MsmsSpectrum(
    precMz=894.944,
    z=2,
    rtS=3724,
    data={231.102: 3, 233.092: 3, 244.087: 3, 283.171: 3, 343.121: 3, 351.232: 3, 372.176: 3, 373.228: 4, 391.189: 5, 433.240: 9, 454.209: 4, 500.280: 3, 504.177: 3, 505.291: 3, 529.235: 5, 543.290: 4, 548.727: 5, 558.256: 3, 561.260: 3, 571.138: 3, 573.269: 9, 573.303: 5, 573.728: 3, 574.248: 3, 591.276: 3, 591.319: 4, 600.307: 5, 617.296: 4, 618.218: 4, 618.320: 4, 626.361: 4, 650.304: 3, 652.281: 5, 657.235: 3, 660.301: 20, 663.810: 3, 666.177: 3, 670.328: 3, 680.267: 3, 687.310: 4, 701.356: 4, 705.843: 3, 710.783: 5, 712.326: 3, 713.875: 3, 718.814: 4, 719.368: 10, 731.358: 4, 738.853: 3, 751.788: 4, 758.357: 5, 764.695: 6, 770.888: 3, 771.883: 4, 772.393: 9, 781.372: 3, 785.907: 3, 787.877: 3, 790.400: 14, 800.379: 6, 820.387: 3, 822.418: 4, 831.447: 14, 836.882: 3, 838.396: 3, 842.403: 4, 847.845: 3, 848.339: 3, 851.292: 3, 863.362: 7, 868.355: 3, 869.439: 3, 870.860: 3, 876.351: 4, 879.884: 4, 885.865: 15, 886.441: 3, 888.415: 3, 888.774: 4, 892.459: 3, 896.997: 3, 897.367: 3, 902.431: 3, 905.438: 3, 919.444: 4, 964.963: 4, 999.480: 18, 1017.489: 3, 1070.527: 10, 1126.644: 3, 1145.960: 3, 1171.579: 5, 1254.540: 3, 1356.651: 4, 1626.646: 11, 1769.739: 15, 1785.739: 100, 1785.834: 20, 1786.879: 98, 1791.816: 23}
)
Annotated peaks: 573.27 y4, 660.30 y5 +S, 902.43 y7 +EI, 999.48 y8 +P, 1070.53 y9 +A, 1171.58 y10 +T, 650.30 y11^2 +Q, 1356.65 y12 +G, 770.89 y14^2 +LA, 433.24 b4, 618.32 b6 +GQ, 719.37 b7 +T, 790.40 b8 +A, 670.33 y12-NH3^2, 705.84 y13-NH3^2, 600.31 b6-H2O, 701.36 b7-H2O, 772.39 b8-H2O, 869.44 b9-H2O, 886.44 precursor-NH3^2
ID: FTLAGQTAPEISPWDR
Assignment confidence: high
Calculated monoisotopic mass: 1787.8842 Da
Explained intensity: 21%
Cleavages seen: 9 of 15
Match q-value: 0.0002

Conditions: Proteins were subjected to digestion with trypsin.